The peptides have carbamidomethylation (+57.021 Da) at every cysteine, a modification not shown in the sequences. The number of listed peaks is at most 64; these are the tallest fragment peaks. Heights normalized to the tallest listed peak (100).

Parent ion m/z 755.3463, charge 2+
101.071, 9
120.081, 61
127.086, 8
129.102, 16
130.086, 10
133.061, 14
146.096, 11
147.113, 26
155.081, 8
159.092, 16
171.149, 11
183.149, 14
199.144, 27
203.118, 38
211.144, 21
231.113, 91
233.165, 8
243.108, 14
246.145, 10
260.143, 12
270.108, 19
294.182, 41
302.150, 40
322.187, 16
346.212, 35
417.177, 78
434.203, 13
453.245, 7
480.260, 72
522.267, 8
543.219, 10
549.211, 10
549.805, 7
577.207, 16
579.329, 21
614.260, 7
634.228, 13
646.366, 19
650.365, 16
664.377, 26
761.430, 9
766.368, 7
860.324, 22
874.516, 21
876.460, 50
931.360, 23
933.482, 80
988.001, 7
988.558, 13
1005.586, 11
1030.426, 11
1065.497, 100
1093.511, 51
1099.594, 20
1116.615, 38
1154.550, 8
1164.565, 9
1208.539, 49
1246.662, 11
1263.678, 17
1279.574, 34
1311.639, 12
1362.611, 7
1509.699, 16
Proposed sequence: [Delta:H(2)C(2)]-FGADCGPEAVWFK
Est. probability: 0.85
Runners-up: something else, probability 0.15
Theoretical neutral mass: 1508.6758 Da
Precursor error: +1.5 ppm
Share of listed intensity explained: 60%
Cleavages seen: 10 of 12
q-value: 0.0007
Residues the ladder does not order: F1-G2, P7-E8
Fragment annotation:
101.071, 9 n/a
120.081, 61 imm. F
127.086, 8 int(GP-CO)
129.102, 16 y1-H2O
130.086, 10 y1-NH3
133.061, 14 n/a
146.096, 11 a1
147.113, 26 y1
155.081, 8 int(GP)
159.092, 16 imm. W
171.149, 11 n/a
183.149, 14 n/a
199.144, 27 n/a
203.118, 38 a2
211.144, 21 n/a
231.113, 91 b2
233.165, 8 n/a
243.108, 14 n/a
246.145, 10 n/a
260.143, 12 n/a
270.108, 19 n/a
294.182, 41 y2
302.150, 40 b3
322.187, 16 n/a
346.212, 35 n/a
417.177, 78 b4
434.203, 13 n/a
453.245, 7 n/a
480.260, 72 y3
522.267, 8 n/a
543.219, 10 n/a
549.211, 10 a5
549.805, 7 n/a
577.207, 16 b5
579.329, 21 y4
614.260, 7 n/a
634.228, 13 b6
646.366, 19 n/a
650.365, 16 y5
664.377, 26 n/a
761.430, 9 n/a
766.368, 7 n/a
860.324, 22 b8
874.516, 21 n/a
876.460, 50 y7
931.360, 23 b9
933.482, 80 y8
988.001, 7 n/a
988.558, 13 n/a
1005.586, 11 n/a
1030.426, 11 b10
1065.497, 100 n/a
1093.511, 51 y9
1099.594, 20 n/a
1116.615, 38 n/a
1154.550, 8 n/a
1164.565, 9 n/a
1208.539, 49 y10
1246.662, 11 n/a
1263.678, 17 n/a
1279.574, 34 y11
1311.639, 12 n/a
1362.611, 7 n/a
1509.699, 16 n/a

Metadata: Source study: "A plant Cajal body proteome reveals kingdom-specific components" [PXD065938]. The sample originates from Nicotiana benthamiana. The sample: material: leaf nuclear fractions and isolated Cajal bodies; extract: fluorescence-activated sorted nuclei and particles, crosslink reversed; method: label-free, Orbitrap Exploris 480, top20 HCD; pooled peak list. The peptides result from digestion with trypsin. Charge deconvolution was applied to those fragments whose charge was readable.